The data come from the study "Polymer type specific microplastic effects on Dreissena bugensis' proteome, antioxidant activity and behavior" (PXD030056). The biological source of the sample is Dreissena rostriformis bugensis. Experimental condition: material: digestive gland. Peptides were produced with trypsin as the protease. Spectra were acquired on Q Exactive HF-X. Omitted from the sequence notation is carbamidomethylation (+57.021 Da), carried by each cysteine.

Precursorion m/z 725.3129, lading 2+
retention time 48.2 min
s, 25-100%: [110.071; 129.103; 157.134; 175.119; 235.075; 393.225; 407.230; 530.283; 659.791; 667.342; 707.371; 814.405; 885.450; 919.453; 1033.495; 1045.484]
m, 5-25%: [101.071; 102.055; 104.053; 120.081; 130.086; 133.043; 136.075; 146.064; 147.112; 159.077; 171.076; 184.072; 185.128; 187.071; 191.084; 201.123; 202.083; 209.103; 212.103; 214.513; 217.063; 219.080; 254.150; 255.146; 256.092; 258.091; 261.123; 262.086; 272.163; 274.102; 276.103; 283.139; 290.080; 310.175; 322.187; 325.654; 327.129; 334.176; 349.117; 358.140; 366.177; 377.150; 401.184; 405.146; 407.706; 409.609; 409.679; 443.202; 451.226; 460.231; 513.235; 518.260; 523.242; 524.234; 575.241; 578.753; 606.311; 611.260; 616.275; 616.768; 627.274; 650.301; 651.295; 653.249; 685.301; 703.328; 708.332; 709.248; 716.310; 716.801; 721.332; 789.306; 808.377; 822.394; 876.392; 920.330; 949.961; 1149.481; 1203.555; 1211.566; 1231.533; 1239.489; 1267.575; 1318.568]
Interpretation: MSGECAFHHAFR [very high]
Mods: only the fixed ones
Calculated monoisotopic mass: 1448.6078 Da
Precursor error: +2.4 ppm
Bonds covered: 11 of 11
Protein: Aldose 1-epimerase (DPMN_086920, A0A9D4KT75)
Residues: 243-254
Fragment annotation: 530.28 (y_4) | 667.34 (y_5) | 175.12 (y_1) | 393.23 (y_3) | 1045.48 (y_8) | 814.41 (y_6) | 885.45 (y_7) | 659.79 (y_11²⁺) | 110.07 (H immonium) | 616.28 (y_10²⁺) | 322.19 (y_2) | 523.24 (y_8²⁺) | 133.04 (C(cam) immonium) | 258.09 (b_3-H2O) | 1231.53 (y_10) | 191.08 (a_2) | 219.08 (b_2) | 104.05 (M immonium) | 120.08 (F immonium) | 716.80 (p-NH3²⁺) | 1318.57 (y_11) | 256.09 (internal SGE-H2O) | 716.31 (p-H2O²⁺) | 920.33 (b_8) | 102.06 (E immonium) | 405.15 (b_4) | 274.10 (internal SGE) | 407.71 (y_6²⁺) | 276.10 (b_3) | 377.15 (a_4) | 578.75 (y_9-H2O²⁺)